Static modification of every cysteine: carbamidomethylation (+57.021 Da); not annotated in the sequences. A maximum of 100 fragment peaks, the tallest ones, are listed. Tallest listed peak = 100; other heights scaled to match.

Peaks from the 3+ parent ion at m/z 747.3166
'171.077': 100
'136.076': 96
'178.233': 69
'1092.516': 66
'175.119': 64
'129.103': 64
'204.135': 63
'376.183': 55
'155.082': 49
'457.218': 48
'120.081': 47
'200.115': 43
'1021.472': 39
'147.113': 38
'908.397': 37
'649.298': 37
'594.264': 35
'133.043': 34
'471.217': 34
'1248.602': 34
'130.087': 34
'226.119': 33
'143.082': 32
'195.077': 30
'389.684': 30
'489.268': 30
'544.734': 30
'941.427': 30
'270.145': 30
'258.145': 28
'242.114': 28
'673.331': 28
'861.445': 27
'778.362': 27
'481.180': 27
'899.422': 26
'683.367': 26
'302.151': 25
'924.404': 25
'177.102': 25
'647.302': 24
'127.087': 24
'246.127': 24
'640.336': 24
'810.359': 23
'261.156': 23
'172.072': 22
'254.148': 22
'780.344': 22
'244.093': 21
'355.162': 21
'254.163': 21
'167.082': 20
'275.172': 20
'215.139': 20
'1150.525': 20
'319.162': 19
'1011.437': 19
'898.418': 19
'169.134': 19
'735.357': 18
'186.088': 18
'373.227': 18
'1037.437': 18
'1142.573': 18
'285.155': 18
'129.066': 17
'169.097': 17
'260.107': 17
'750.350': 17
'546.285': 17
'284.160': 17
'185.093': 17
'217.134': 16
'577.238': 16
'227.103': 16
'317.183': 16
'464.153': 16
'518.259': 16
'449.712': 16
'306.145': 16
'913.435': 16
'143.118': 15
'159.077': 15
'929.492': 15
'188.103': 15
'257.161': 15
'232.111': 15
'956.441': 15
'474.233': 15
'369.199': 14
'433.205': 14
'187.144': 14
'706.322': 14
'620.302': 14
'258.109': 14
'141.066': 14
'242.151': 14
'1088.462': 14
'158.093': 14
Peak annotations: {"147.113": "y1+", "275.172": "y2+", "518.259": "y4+", "647.302": "y5+", "810.359": "y6+", "924.404": "y7+", "1011.437": "y8+", "172.072": "b1+", "481.180": "b4+", "594.264": "b5+", "780.344": "b6+", "129.103": "y1-H2O+", "130.087": "y1-NH3+", "257.161": "y2-H2O+", "258.145": "y2-NH3+", "464.153": "b4-NH3+", "577.238": "b5-NH3+", "133.043": "imm. C(cam)", "136.076": "imm. Y"}
Best candidate: (carb)-QDGHLWCSTTSNYEQDQK, 75%

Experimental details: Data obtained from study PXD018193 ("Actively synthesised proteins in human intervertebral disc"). Derived from Homo sapiens. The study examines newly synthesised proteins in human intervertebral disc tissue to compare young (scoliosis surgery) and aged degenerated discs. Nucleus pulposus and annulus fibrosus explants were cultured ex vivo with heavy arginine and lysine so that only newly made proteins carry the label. Recorded for this sample: material: nucleus pulposus; treatment: ex vivo explant culture with heavy arginine and lysine in hypoxia (1% oxygen); time: 7 days; medium: arginine- and lysine-free alpha-MEM with 10% dialysed FBS, Arg6 and Lys4. The digestion used trypsin. Acquisition details: instrument Orbitrap Fusion Lumos, fragmentation HCD.